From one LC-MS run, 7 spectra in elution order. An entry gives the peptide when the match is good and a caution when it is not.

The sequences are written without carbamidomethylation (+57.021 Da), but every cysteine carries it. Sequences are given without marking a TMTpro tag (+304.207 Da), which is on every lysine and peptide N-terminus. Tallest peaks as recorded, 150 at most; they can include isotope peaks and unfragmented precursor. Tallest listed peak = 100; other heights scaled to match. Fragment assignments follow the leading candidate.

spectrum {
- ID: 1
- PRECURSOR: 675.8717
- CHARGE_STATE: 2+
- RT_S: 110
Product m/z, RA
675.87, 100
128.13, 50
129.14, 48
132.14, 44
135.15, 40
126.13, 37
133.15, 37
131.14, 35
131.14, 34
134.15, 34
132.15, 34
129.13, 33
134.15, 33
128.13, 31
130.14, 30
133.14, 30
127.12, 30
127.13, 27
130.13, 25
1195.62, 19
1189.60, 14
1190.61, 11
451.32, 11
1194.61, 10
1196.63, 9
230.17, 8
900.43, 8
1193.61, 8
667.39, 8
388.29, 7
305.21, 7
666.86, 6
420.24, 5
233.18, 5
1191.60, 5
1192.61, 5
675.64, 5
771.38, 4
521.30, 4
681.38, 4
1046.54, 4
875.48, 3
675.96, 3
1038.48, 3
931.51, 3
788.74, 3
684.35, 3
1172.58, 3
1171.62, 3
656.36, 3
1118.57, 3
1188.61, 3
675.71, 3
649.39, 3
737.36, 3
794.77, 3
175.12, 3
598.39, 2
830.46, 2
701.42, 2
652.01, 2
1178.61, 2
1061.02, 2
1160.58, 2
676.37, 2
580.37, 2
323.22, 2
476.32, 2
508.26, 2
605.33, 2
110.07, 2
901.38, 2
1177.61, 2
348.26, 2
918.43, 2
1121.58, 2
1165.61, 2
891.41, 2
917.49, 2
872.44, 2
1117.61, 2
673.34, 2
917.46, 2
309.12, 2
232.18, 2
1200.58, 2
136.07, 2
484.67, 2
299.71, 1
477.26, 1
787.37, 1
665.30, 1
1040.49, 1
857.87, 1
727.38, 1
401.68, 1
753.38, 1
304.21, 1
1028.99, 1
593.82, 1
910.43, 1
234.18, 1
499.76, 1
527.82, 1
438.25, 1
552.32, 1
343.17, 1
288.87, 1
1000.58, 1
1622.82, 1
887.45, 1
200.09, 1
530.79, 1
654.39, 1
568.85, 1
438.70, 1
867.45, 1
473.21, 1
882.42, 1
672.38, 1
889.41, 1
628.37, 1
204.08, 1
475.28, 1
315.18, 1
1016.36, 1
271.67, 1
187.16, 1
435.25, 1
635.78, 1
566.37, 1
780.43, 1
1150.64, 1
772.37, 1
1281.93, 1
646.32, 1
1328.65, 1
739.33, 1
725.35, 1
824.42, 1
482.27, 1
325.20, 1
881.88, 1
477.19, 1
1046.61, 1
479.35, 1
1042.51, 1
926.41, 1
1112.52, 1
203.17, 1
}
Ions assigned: nothing assigned
Best hit: no confident match

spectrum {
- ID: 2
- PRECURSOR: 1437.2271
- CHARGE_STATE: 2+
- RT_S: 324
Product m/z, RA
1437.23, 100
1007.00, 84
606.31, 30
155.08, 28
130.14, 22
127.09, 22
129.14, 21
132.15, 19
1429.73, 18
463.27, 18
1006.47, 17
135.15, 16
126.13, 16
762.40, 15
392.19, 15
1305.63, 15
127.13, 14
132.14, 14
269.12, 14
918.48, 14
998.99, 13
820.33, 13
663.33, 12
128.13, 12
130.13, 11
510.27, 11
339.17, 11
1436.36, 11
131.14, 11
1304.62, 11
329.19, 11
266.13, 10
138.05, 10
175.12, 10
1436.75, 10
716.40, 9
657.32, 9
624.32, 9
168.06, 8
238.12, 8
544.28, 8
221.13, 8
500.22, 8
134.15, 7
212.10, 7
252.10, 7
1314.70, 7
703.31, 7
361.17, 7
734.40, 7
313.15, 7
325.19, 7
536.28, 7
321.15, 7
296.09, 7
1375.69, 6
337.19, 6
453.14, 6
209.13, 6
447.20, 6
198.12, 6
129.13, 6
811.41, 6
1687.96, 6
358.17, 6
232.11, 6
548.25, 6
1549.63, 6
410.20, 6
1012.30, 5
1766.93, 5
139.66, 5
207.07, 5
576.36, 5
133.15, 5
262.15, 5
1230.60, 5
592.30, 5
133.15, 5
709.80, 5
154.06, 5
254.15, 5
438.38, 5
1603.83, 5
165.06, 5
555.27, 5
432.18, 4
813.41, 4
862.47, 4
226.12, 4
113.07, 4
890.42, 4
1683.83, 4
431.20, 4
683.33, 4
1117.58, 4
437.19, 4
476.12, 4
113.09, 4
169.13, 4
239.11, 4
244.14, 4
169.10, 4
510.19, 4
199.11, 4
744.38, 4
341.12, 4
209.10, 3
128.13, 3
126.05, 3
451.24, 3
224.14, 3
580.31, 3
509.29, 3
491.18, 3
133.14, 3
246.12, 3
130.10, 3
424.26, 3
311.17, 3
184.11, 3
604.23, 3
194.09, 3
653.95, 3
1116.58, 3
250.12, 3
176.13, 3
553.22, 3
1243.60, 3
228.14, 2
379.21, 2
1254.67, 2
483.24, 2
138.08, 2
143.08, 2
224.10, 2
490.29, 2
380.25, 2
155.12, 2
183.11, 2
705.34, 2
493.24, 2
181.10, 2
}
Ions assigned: nothing assigned
Best hit: no peptide assigned

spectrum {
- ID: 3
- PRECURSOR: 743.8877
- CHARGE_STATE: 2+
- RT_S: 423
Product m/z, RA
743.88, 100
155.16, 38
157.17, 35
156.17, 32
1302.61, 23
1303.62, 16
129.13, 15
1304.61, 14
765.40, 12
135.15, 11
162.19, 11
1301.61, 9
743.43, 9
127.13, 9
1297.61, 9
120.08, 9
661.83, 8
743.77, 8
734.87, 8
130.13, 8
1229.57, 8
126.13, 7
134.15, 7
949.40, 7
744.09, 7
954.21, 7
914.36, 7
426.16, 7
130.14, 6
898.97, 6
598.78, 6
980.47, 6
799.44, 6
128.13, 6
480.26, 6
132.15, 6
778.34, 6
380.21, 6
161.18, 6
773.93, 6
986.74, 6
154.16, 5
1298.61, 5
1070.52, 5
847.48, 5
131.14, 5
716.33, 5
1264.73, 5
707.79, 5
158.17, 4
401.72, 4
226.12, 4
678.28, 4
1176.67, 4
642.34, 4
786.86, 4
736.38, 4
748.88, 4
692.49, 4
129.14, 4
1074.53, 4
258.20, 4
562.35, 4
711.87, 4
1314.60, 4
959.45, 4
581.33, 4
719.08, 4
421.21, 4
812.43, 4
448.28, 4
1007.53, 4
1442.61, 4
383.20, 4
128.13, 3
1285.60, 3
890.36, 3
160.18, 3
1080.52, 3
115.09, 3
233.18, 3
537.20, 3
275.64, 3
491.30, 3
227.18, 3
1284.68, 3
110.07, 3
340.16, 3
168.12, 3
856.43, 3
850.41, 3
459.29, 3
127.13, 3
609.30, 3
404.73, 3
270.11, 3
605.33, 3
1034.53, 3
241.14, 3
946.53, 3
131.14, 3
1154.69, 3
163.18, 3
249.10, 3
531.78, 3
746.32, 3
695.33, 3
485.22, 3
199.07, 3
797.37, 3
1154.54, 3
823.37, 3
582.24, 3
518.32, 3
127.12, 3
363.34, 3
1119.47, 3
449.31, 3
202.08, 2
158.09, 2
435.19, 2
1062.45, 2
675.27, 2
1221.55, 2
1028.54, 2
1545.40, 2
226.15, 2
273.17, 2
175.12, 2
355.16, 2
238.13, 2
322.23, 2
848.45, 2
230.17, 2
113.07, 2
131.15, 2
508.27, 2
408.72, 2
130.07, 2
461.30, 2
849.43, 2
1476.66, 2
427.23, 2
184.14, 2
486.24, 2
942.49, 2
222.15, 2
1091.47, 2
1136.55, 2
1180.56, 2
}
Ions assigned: nothing assigned
Best hit: unknown

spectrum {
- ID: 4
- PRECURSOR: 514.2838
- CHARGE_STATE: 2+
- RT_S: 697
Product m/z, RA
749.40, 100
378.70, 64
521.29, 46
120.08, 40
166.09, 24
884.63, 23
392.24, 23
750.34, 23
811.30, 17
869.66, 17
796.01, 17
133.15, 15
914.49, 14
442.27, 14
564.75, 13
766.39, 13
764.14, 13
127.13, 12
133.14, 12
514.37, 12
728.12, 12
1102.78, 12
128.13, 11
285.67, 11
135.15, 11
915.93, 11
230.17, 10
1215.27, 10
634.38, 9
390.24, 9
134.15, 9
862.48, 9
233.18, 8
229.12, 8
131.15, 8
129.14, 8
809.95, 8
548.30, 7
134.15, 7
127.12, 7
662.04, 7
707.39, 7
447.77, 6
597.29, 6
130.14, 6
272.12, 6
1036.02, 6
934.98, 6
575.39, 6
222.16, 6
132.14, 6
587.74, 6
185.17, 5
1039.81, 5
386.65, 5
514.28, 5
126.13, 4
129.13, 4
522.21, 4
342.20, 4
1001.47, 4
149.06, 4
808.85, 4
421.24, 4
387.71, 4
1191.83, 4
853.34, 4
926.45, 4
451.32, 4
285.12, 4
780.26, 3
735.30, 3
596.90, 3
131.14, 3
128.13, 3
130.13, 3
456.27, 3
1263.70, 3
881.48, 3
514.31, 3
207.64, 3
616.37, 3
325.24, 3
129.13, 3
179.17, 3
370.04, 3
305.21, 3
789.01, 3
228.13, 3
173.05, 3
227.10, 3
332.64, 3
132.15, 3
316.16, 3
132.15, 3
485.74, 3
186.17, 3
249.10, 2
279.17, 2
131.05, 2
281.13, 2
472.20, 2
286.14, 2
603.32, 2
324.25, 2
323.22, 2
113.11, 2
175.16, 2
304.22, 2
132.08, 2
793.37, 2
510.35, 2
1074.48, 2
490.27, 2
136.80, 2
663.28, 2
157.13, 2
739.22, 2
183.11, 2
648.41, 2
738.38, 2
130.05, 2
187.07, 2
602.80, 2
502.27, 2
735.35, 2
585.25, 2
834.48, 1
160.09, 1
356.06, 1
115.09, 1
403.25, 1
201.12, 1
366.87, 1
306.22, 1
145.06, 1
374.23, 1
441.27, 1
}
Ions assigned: nothing assigned
Best hit: unidentified

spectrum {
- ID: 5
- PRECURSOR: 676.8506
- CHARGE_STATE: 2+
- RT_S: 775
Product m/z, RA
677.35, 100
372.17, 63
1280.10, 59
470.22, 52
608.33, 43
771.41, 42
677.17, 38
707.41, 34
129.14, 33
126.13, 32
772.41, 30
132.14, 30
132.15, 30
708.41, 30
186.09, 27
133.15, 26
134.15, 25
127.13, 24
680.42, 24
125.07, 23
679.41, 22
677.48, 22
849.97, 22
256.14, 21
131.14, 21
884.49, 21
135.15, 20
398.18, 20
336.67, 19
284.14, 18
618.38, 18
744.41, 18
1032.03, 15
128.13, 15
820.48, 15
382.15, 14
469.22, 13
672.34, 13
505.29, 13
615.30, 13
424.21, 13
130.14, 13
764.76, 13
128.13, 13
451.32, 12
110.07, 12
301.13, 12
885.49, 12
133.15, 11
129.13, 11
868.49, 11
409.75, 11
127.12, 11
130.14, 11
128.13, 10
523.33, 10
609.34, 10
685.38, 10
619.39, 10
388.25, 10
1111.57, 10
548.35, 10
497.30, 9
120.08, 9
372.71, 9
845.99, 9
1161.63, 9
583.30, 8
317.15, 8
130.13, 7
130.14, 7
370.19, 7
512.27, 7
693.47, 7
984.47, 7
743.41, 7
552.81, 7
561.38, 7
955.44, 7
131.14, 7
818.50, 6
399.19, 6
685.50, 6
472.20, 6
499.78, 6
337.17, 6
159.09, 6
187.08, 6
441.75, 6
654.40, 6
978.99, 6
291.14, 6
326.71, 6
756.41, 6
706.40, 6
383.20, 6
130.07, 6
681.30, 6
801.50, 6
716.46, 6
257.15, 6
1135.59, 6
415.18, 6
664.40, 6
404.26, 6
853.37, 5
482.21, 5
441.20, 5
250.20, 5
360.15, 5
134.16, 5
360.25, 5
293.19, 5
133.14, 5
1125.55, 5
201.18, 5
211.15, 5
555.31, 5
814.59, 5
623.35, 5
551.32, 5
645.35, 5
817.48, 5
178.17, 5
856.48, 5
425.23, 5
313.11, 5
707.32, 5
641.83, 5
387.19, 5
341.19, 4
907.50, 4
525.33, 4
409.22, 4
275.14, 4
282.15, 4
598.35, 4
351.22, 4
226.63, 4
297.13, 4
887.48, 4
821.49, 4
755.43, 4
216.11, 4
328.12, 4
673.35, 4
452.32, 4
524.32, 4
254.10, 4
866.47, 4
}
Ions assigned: nothing assigned
Best hit: no peptide assigned

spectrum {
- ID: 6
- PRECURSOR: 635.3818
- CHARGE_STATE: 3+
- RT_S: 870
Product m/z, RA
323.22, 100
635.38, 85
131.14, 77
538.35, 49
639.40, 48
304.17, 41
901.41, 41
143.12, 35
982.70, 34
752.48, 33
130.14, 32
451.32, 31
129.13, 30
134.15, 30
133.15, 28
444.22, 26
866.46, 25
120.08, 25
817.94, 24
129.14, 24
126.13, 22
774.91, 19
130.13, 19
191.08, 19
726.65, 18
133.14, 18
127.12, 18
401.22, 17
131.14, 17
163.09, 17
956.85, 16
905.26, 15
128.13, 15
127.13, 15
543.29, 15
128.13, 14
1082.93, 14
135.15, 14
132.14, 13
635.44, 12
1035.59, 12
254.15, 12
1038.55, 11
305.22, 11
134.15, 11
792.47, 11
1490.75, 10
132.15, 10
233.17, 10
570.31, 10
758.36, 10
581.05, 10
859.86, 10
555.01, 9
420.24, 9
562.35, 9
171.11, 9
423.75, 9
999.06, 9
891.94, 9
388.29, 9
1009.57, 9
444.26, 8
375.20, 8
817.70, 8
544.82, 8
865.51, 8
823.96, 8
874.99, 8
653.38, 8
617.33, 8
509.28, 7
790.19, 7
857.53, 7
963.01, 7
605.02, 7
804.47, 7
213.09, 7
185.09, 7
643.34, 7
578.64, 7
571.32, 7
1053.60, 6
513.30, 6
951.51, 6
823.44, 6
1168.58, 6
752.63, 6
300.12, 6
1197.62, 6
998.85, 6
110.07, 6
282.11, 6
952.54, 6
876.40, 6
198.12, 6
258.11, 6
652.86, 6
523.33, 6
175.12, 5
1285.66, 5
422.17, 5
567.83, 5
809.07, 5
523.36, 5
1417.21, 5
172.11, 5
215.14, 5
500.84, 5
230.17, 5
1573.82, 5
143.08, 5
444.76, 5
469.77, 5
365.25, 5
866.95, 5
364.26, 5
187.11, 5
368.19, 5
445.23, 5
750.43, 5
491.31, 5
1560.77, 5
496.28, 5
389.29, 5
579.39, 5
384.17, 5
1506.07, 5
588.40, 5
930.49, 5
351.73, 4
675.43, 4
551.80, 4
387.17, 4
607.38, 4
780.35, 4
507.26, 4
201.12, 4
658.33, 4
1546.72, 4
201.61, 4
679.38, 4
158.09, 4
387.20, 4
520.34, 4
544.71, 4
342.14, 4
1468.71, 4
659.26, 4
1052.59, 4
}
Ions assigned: nothing assigned
Best hit: not identified

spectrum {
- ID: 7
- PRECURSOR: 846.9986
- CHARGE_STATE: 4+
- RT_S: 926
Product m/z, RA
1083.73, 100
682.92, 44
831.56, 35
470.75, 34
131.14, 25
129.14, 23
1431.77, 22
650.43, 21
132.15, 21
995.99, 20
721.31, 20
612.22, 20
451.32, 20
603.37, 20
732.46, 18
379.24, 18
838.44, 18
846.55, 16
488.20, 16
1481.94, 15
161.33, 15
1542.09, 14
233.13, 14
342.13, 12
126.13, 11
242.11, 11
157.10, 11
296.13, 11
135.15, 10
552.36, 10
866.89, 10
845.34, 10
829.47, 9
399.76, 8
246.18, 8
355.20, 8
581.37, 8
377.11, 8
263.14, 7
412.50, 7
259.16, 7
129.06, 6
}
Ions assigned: nothing assigned
Best hit: no peptide assigned

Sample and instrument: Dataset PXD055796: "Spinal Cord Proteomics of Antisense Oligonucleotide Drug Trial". Source species: Homo sapiens. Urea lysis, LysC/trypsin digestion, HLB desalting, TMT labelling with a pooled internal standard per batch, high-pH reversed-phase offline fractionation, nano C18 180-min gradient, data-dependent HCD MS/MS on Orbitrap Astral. The sample: run type: fraction series; material: spinal cord tissue; extract: high-pH reversed-phase peptide fraction; fraction: 56. Proteins were subjected to digestion with trypsin. Setup: Orbitrap Astral, HCD.